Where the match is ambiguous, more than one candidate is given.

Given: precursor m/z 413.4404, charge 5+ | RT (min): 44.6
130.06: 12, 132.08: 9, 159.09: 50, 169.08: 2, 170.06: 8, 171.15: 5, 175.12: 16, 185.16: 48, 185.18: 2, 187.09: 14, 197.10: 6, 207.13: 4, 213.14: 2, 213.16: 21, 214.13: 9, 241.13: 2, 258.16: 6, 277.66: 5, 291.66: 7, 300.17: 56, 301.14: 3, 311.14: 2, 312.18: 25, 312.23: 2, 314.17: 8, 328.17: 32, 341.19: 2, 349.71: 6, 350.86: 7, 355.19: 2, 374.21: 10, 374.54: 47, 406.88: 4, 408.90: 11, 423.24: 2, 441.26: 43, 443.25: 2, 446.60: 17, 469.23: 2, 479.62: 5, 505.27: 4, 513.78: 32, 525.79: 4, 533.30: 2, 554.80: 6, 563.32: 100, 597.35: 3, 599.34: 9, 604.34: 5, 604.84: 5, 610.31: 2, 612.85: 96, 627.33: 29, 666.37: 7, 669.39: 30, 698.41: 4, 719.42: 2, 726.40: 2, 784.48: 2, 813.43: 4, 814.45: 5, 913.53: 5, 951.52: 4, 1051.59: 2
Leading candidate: GRNLWVLVVGRFPKEHR (prob. 99%)
Modified residues: none
Precursor error: -2.2 ppm
Backbone bonds with an ion: 12 of 16
From protein: Carboxypeptidase M (CPM, P14384)
Measured neutral mass: 2062.166 Da
Stretches of unproven order: G1-R2, G10-R11, P13-E15
Ion assignments:
159.09: imm(W)
175.12: y1+
185.16: internal-VL-CO
197.10: b2-NH3+
213.16: internal-VL
214.13: b2+
300.17: a3+
311.14: b3-NH3+
312.18: y2+
312.23: internal-VLV
314.17: b5++
328.17: b3+
355.19: b6-NH3++
408.90: y10+++
423.24: b4-H2O+
441.26: b4+
446.60: y11+++
479.62: y12+++
505.27: y8-NH3++
513.78: y8++
554.80: y9-NH3++
563.32: y9++
599.34: a5+
604.34: y10-NH3++
604.84: y10-NH3++ 13C
610.31: b5-NH3+
612.85: y10++
627.33: b5+
666.37: y5+
669.39: y11++
726.40: b6+
813.43: y6+
951.52: y7-H2O+

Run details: The sample was taken from Homo sapiens. Digestion was done with trypsin. Precursor fragmentation: HCD.